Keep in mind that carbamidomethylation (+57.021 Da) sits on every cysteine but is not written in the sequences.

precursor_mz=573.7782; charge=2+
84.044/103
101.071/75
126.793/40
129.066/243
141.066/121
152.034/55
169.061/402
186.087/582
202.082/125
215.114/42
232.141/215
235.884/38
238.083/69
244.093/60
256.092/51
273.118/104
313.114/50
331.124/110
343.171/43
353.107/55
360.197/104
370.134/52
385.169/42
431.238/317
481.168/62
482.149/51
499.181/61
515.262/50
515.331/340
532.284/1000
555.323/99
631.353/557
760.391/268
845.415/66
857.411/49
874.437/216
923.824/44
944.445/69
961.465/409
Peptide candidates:
1. GQSNEVTAQGR (prob. 99%)
Modifications: none; Elemental formula: C44H75N17O19; Precursor mass error: -0.6 ppm; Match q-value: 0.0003; Precursor neutral mass: 1145.542 Da
Interpreted peaks: 232.141: y2, 360.197: y3, 431.238: y4, 532.284: y5, 631.353: y6, 760.391: y7, 874.437: y8, 961.465: y9, 186.087: b2, 273.118: b3, 215.114: y2-17, 343.171: y3-17, 515.262: y5-17, 857.411: y8-17, 944.445: y9-17, 169.061: b2-17, 256.092: b3-17, 370.134: b4-17, 499.181: b5-17, 202.082: internal SN, 244.093: internal NE, 313.114: internal SNE-18, 331.124: internal SNE, 84.044: immonium E-18, 101.071: immonium Q

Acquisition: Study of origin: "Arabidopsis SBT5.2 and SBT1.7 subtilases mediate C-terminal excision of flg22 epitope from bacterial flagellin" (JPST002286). Conditions of this sample: organism: Arabidopsis thaliana; strain: Columbia; material: native 2D gel piece of submerged culture medium; genotype: wild type; medium: B5 liquid medium with 1% sucrose; extract: in-gel Lys-C/trypsin digest; in-gel activity: highest active spot. Digestion: trypsin. Spectra were recorded on Q Exactive using HCD fragmentation.